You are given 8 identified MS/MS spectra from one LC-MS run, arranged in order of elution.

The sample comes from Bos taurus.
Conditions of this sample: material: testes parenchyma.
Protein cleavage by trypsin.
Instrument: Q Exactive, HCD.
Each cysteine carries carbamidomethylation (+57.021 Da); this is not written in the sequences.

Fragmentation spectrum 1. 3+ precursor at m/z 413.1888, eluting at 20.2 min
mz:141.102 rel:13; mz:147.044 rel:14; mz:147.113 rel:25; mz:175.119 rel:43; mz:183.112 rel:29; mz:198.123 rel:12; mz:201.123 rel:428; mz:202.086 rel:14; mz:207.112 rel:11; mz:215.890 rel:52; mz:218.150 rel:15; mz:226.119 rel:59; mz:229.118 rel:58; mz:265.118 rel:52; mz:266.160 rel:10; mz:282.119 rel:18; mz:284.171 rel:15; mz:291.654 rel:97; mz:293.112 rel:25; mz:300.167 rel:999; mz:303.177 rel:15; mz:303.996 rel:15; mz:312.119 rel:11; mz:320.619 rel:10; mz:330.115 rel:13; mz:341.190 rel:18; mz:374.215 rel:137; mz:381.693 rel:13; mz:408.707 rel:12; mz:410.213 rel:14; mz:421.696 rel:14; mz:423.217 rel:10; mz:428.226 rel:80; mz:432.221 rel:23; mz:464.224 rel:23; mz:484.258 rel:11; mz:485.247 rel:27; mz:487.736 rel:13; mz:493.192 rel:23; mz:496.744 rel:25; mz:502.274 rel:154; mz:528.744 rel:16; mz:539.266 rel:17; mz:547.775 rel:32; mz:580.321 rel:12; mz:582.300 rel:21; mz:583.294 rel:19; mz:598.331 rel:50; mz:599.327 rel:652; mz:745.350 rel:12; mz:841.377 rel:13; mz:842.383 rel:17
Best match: YEEAM[+15.9949]GLSGHK (90%)
PTMs: oxidation on M5 | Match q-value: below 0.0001 | Protein's organism: Bos taurus
Fragment annotation: {"147.11": "y1 +K", "284.17": "y2 +H", "341.19": "y3 +G", "428.23": "y4 +S", "598.33": "y6 +GL", "408.71": "y8 2+ +AM[+15.9949]", "293.11": "b2 +YE", "493.19": "b4 +EA", "266.16": "y2-H2O", "410.21": "y4-H2O", "580.32": "y6-H2O", "464.22": "y9-H2O 2+", "528.74": "y10-H2O 2+", "265.12": "a2"}

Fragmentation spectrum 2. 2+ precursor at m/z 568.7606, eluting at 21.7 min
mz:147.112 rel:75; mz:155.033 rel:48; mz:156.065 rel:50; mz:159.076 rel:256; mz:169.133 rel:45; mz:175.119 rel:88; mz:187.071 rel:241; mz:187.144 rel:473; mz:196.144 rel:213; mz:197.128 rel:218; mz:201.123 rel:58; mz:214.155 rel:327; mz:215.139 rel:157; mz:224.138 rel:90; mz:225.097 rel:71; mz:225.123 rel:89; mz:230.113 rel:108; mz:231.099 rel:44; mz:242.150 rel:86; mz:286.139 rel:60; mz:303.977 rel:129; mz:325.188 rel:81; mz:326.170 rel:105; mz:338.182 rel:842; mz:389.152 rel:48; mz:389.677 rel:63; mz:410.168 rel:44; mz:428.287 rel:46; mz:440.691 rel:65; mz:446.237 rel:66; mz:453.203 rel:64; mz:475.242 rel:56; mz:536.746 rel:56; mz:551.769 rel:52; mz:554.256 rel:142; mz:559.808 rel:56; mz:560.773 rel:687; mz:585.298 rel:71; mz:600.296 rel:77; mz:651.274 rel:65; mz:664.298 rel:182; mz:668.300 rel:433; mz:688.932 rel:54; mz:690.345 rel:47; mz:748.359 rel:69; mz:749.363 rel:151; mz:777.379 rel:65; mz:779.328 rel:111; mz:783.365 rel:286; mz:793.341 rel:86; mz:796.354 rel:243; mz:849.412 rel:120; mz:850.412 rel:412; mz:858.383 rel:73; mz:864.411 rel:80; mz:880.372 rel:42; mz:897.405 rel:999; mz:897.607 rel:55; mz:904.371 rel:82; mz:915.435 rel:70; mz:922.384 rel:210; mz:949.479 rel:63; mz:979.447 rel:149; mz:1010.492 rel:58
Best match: TLEEPM[+15.9949]SADK (90%)
PTMs: oxidation on M6 | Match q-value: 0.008 | Protein's organism: Bos taurus
Fragment annotation: {"147.11": "y1 +K", "664.30": "y6", "793.34": "y7 +E", "922.38": "y8 +E", "215.14": "b2 +TL", "600.30": "y6-CH4SO", "858.38": "y8-CH4SO", "904.37": "y8-H2O", "197.13": "b2-H2O", "326.17": "b3-H2O", "187.14": "a2"}
Probably co-isolated: SADSSDM[+15.9949]PALK, 2+, precursor 569.26. Ions: b2 159.08, y4 428.29, y6 690.35, y7 777.38, y8 864.41, y9 979.45

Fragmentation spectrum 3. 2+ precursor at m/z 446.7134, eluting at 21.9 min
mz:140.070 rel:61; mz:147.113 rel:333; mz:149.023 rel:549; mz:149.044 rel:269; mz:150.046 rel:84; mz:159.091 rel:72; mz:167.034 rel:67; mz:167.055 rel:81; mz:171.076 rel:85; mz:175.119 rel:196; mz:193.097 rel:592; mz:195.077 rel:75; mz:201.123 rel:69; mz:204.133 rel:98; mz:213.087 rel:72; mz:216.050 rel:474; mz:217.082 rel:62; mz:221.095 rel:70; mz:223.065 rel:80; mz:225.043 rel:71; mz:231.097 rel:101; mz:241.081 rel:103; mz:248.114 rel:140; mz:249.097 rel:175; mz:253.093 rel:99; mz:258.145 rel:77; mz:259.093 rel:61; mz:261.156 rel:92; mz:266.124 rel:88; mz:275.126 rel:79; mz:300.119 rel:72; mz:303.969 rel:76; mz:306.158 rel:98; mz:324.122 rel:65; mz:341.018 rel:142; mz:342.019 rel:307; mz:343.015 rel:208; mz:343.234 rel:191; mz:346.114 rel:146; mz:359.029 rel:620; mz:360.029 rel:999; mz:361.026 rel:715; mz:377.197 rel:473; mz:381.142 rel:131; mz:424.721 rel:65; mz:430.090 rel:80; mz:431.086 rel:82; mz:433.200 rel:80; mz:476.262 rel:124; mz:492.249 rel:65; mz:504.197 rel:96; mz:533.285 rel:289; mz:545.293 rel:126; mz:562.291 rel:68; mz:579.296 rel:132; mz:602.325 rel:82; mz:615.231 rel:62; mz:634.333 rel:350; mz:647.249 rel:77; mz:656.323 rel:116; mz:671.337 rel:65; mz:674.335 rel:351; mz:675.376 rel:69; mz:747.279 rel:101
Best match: EETGVAMR (99%)
PTMs: none | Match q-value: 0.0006 | Protein's organism: Bos taurus
Fragment annotation: {"175.12": "y1 +R", "306.16": "y2 +M", "377.20": "y3 +A", "476.26": "y4 +V", "533.29": "y5 +G", "634.33": "y6 +T", "259.09": "b2 +EE", "241.08": "b2-H2O", "231.10": "a2"}

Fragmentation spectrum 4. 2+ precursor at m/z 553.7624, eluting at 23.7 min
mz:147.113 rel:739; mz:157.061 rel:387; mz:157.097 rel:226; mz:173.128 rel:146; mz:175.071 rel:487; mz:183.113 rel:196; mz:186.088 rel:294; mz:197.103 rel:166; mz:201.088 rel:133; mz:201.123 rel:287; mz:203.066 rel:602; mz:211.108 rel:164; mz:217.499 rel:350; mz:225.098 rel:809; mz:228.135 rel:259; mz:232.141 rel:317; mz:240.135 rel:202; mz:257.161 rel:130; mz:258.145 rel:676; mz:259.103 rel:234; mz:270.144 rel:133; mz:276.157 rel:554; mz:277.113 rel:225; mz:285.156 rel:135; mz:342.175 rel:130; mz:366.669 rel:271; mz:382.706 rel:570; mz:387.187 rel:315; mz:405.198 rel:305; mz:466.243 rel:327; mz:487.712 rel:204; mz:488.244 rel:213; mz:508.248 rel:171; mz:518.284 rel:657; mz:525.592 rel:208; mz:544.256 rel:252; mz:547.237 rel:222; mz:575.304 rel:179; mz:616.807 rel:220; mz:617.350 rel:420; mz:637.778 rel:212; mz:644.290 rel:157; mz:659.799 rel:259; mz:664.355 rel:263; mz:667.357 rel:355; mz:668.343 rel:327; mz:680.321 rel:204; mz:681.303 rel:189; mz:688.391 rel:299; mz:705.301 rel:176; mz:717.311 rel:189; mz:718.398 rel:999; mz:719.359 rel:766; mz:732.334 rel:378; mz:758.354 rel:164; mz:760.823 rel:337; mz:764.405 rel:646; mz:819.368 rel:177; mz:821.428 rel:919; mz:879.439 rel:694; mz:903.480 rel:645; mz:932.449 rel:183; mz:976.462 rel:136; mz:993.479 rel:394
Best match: SSLSPM[+15.9949]PDTR (90%)
PTMs: oxidation on M6 | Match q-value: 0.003 | Protein's organism: Bos taurus
Fragment annotation: {"488.24": "y4", "732.33": "y6 +PM[+15.9949]", "366.67": "y6 2+", "819.37": "y7 +S", "932.45": "y8 +L", "175.07": "b2 +SS", "157.06": "b2-H2O", "270.14": "b3-H2O"}

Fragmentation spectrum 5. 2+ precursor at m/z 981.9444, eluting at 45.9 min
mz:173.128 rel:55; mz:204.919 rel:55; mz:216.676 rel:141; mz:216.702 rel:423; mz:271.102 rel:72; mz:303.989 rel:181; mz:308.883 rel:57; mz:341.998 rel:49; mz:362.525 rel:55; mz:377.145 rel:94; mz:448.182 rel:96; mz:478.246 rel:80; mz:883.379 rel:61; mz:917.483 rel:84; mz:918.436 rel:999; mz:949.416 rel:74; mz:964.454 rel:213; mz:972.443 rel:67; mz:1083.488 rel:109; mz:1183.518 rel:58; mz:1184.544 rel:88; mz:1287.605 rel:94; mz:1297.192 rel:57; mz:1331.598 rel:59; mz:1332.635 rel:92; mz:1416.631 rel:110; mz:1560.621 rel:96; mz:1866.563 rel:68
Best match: NDFAVESYENREAYQK (90%)
PTMs: none | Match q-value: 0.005
Fragment annotation: {"1287.61": "y10", "1416.63": "y11 +E", "377.15": "b3 +NDF", "448.18": "b4 +A", "1183.52": "y9-NH3"}

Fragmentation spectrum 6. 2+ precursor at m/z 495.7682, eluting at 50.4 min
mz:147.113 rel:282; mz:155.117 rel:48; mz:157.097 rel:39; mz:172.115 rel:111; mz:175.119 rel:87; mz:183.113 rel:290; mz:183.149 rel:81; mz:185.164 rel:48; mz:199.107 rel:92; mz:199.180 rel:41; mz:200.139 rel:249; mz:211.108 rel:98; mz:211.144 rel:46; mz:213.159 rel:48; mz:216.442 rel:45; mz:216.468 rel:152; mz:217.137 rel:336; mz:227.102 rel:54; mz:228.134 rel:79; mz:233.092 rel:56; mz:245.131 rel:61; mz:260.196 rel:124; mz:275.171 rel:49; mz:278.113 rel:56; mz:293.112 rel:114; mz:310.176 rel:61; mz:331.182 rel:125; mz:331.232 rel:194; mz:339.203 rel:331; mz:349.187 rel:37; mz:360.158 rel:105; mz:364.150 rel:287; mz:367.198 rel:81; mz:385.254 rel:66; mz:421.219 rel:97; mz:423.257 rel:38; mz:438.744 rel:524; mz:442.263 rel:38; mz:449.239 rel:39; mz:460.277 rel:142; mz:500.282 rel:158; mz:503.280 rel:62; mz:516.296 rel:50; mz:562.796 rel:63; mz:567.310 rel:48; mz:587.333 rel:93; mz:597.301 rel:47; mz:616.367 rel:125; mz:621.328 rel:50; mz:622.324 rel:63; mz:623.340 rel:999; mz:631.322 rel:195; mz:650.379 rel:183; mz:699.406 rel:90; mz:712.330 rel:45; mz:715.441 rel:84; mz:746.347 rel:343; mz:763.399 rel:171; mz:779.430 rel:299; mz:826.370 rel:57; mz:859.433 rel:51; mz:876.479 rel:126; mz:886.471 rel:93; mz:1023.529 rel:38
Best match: NLM[+15.9949]IDIQK (98%)
PTMs: oxidation on M3 | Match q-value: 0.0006 | Protein's organism: Bos taurus
Fragment annotation: {"147.11": "y1 +K", "275.17": "y2 +Q", "503.28": "y4 +DI", "616.37": "y5 +I", "763.40": "y6 +M[+15.9949]", "876.48": "y7 +L", "438.74": "y7 2+", "228.13": "b2 +NL", "699.41": "y6-CH4SO", "211.11": "b2-NH3", "200.14": "a2"}

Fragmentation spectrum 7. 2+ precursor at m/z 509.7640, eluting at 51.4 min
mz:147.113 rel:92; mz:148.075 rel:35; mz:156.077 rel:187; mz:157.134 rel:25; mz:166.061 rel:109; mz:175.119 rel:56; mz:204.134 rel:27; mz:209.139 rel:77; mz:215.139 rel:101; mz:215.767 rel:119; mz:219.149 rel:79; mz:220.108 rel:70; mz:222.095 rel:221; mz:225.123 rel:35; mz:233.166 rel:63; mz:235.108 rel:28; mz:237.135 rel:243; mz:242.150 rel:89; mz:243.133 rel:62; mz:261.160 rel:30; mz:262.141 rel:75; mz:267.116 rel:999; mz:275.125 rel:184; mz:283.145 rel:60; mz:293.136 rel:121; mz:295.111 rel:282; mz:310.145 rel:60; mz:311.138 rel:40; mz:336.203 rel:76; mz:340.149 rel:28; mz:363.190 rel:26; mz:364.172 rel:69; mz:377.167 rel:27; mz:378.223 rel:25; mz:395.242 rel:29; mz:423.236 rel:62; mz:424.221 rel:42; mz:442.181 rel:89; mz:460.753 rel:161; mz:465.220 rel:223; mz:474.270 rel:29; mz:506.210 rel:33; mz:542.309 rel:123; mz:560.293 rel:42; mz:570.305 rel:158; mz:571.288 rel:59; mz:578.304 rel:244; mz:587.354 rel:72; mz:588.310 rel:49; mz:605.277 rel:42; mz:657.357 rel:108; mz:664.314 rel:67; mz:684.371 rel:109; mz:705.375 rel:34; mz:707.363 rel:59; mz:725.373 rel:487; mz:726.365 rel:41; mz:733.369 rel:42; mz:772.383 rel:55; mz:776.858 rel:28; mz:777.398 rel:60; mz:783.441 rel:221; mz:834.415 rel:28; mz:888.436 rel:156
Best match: VFDPENLGK (90%)
PTMs: none | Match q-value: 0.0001 | Protein's organism: Bos taurus
Fragment annotation: {"147.11": "y1 +K", "204.13": "y2 +G", "657.36": "y6", "772.38": "y7 +D", "219.15": "a2"}
Probably co-isolated: VHVIFNYK, 2+, precursor 510.29. Ions: b2 237.14, b3 336.20, y3 424.22, y4 571.29, y5 684.37, y6 783.44

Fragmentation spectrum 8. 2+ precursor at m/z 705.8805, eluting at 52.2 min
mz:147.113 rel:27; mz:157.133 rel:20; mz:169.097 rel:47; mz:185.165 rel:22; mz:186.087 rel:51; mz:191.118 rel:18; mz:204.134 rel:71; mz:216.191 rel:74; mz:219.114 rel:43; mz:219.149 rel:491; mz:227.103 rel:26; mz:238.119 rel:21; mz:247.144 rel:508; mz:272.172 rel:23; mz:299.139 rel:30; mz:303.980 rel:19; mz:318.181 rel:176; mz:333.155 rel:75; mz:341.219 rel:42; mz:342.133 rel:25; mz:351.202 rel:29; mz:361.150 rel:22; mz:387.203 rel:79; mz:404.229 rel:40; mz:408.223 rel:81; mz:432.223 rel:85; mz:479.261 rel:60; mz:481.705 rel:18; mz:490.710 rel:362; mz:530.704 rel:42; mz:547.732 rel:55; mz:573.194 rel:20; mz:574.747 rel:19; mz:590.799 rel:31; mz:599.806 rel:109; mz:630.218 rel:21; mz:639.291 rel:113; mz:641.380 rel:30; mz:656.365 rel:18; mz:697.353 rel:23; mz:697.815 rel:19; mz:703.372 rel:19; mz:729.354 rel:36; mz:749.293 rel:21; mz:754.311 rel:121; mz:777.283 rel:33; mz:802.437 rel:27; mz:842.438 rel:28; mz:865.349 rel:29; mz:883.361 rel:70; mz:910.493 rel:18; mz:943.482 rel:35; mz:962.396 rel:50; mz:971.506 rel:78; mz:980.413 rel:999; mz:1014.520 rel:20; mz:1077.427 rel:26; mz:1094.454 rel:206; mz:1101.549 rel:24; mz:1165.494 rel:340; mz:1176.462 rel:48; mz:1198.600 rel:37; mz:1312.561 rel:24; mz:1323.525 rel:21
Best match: VLPSATLEAEQPR (90%)
PTMs: none | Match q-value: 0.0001 | Protein's organism: Bos taurus
Fragment annotation: {"272.17": "y2 +PR", "729.35": "y6", "842.44": "y7 +L", "943.48": "y8 +T", "1014.52": "y9 +A", "1101.55": "y10 +S", "1198.60": "y11 +P", "599.81": "y11 2+", "590.80": "y11-H2O 2+", "185.17": "a2"}
Probably co-isolated: VFANPEDCAGFGK, 2+, precursor 706.32. Ions: y1 147.11, y2 204.13, b2 247.14, b3 318.18, y3 351.20, y4 408.22, b4 432.22, y5 479.26, y6 639.29, y8 883.36, y9 980.41, y10 1094.45, y11 1165.49, y12 1312.56